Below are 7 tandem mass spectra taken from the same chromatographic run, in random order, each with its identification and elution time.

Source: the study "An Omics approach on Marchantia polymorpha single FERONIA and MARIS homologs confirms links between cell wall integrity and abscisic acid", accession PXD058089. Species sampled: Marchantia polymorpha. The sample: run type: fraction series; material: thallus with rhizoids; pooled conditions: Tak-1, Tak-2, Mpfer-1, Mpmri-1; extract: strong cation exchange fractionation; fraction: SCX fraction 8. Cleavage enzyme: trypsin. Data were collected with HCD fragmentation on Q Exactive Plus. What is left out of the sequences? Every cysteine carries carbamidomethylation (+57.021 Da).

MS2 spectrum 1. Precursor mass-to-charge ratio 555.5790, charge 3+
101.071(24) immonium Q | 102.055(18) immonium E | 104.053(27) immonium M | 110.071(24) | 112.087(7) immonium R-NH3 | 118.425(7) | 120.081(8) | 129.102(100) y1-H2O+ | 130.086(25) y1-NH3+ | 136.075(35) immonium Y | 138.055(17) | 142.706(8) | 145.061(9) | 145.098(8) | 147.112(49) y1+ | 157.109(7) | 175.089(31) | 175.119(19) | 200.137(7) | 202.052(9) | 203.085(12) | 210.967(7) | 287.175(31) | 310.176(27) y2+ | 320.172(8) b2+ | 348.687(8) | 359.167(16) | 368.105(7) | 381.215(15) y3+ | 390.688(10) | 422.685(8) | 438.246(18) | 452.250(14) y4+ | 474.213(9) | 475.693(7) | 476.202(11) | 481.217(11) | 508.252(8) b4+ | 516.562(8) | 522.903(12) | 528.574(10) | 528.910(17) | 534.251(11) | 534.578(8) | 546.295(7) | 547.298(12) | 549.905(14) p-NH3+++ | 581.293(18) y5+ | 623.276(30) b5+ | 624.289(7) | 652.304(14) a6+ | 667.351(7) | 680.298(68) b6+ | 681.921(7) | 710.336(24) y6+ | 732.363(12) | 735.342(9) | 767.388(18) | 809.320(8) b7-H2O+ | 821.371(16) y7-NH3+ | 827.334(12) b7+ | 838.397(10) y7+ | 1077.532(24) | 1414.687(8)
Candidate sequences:
* RYTSN[Deamidated]GM[Oxidation]QEEAAYK 99%
Elution time: 26.3 minutes

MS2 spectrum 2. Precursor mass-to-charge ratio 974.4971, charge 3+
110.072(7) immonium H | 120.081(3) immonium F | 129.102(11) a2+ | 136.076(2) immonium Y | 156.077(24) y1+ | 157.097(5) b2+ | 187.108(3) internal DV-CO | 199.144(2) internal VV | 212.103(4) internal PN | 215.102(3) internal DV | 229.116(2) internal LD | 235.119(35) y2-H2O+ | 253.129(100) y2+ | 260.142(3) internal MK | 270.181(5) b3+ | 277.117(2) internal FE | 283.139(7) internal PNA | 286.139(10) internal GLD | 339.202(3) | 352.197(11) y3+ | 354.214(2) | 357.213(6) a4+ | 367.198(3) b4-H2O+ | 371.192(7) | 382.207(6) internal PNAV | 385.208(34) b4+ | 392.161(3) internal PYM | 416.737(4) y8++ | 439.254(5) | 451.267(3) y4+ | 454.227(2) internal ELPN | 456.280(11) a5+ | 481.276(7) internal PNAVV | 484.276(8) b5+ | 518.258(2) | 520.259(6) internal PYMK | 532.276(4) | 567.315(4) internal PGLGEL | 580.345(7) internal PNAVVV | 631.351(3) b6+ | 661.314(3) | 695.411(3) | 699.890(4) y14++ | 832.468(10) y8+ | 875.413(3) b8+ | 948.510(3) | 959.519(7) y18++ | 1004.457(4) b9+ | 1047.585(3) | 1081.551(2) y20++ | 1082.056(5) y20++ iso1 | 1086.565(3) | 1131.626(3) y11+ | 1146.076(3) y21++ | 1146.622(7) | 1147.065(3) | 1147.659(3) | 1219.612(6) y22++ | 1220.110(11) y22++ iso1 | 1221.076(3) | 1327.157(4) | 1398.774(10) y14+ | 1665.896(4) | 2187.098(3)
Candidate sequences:
* VGLDVFEDEPYMKPGLGELPNAVVVPH 99%
Elution time: 93.8 minutes

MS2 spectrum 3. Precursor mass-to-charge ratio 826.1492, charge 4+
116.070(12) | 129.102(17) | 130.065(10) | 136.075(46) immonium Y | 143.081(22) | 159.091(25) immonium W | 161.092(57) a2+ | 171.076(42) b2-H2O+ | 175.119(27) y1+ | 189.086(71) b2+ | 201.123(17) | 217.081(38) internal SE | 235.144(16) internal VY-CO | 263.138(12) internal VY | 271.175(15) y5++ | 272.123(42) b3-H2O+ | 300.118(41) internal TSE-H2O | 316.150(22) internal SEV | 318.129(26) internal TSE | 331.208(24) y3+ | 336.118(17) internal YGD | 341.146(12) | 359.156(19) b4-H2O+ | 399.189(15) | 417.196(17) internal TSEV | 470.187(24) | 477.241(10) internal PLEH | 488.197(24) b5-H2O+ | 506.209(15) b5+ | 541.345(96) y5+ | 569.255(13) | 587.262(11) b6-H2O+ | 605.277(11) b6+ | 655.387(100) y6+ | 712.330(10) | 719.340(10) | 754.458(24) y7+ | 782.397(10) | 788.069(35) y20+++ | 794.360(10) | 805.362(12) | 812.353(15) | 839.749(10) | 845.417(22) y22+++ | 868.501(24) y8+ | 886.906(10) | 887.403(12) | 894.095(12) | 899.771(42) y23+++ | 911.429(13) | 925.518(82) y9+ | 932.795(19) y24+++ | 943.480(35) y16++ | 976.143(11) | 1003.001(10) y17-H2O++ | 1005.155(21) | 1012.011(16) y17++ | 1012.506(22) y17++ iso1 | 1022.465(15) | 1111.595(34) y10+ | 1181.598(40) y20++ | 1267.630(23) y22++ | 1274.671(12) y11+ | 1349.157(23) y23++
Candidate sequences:
* TSTSEVYGDPLEHPQKEEYWGNVNPIGVR 99%
Elution time: 79.4 minutes

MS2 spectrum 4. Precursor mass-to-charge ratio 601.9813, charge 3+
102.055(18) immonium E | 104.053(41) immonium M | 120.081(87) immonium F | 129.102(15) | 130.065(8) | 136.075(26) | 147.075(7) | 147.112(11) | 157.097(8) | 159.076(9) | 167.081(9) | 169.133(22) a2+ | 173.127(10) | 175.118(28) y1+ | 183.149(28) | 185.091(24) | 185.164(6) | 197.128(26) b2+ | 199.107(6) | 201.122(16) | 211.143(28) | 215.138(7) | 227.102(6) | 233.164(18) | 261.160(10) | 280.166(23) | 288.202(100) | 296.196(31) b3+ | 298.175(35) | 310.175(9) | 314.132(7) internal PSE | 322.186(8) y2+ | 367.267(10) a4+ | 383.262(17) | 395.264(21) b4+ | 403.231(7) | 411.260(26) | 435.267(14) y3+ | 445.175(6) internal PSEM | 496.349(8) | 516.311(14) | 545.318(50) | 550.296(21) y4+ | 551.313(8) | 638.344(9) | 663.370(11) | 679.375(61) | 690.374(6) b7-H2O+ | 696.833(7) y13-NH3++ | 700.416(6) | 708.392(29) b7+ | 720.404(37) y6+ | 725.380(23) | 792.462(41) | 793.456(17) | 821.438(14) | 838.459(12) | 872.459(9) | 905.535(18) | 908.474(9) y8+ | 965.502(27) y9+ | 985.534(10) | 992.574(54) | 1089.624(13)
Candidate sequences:
* PVVVPSEMGSTGLDIFR 99%
Elution time: 88.9 minutes

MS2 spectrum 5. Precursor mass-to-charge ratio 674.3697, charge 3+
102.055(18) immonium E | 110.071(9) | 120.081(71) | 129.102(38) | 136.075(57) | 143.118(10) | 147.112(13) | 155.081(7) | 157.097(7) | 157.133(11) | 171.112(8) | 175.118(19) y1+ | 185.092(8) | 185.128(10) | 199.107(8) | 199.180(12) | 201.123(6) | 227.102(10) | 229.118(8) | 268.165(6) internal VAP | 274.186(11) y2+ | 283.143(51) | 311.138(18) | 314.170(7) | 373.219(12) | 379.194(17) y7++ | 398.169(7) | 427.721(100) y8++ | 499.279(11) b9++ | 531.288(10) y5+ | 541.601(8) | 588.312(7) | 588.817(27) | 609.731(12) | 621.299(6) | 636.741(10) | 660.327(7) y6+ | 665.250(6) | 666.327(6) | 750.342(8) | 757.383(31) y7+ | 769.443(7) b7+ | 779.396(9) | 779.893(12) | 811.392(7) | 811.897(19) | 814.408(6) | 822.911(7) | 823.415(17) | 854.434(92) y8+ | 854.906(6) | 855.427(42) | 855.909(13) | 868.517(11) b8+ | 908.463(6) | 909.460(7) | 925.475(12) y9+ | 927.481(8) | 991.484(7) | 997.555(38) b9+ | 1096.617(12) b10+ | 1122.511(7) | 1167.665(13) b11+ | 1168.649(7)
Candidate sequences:
* KPLSIETVEVAPPQ[Deamidated]AGEVR 98%
Elution time: 74.4 minutes

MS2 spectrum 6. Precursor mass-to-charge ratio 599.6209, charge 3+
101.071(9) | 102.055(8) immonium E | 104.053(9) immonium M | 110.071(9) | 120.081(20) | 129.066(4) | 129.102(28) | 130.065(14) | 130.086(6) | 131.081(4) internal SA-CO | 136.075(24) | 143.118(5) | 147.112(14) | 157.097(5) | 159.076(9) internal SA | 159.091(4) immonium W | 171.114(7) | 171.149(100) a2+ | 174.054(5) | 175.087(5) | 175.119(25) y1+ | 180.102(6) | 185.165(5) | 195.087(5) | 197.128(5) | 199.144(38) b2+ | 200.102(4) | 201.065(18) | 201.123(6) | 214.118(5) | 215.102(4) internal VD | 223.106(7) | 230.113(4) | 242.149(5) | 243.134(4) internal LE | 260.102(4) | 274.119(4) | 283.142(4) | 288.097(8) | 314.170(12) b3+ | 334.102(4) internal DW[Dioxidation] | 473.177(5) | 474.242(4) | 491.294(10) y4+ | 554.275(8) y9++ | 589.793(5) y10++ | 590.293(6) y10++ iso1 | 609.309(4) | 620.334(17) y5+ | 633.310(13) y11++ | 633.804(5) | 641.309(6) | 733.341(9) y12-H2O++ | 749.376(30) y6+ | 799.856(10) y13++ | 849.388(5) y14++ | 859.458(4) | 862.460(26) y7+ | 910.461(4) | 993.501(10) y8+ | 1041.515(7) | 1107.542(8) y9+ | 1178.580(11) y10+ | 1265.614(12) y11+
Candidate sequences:
* VVDW[Dioxidation]SANMLEESTKR 90%
Elution time: 74.4 minutes

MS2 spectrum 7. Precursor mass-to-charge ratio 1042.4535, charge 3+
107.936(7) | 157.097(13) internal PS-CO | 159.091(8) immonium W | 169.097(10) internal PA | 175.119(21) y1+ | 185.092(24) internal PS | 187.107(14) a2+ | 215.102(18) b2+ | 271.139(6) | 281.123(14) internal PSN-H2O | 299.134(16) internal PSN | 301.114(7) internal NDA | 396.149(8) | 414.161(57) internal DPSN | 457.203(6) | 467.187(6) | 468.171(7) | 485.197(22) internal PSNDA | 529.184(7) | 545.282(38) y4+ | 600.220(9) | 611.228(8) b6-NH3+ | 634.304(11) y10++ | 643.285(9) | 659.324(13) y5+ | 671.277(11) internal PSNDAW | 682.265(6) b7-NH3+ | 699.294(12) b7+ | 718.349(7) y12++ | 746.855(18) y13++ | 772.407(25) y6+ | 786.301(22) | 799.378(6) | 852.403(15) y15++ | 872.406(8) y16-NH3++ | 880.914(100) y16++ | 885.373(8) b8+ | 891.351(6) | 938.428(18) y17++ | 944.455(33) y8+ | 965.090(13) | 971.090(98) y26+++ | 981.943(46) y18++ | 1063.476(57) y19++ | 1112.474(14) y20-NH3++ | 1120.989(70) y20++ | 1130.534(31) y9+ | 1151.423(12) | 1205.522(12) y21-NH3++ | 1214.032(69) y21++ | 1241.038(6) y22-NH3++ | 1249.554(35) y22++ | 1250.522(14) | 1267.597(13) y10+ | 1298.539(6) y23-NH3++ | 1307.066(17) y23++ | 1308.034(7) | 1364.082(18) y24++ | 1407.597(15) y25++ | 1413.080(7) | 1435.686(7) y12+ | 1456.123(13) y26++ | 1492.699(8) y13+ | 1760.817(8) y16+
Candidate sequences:
* VDPSNDAWDYSDGPNGPAHWGDLNPSWR 99%
Elution time: 84.6 minutes